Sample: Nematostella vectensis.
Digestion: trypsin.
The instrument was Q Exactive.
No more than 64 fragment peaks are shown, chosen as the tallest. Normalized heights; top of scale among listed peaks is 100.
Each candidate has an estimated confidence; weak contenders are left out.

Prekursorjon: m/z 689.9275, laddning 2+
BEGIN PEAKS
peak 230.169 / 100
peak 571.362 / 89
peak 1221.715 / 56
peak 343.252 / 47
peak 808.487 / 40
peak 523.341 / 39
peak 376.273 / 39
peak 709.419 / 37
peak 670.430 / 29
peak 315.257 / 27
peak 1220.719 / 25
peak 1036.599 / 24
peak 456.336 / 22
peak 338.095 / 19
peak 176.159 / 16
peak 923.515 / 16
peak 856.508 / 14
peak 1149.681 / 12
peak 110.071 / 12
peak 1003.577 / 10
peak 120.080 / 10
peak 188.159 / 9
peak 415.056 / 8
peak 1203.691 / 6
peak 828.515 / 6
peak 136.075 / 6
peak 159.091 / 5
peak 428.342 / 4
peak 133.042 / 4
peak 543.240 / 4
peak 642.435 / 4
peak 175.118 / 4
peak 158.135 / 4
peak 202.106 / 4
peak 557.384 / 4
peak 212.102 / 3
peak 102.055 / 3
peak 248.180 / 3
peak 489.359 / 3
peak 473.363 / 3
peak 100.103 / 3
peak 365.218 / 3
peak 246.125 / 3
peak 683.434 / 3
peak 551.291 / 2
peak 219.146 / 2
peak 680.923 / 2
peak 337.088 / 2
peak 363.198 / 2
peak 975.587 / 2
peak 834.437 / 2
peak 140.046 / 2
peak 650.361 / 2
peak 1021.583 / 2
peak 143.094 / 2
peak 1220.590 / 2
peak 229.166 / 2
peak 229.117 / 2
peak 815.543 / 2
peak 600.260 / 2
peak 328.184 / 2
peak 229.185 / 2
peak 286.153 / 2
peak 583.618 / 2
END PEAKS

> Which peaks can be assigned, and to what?
  376.273 y1 +K(+229.16)
  523.341 y2 +F
  709.419 y3 +W
  808.487 y4 +V
  923.515 y5 +D
  1036.599 y6 +L
  343.252 b1 +(+229.16)-L
  456.336 b2 +L
  571.362 b3 +D
  670.430 b4 +V
  856.508 b5 +W
  1003.577 b6 +F
  315.257 a1
  428.342 a2
  642.435 a4
  828.515 a5
  975.587 a6
  680.923 precursor-H2O 2+
  229.117 int LD
  286.153 int VW
  328.184 int LDV
  120.080 immonium F
  159.091 immonium W
  230.169 cleaved tag

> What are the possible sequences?
- (+229.16)-LLDVWFK(+229.16) (99%)

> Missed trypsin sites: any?
None.

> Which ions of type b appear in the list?
b1, b2, b3, b4, b5 and b6.

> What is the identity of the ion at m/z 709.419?
m/z 709.419 is assigned as y3, that is, the last 3 residues (WFK), charge 1+.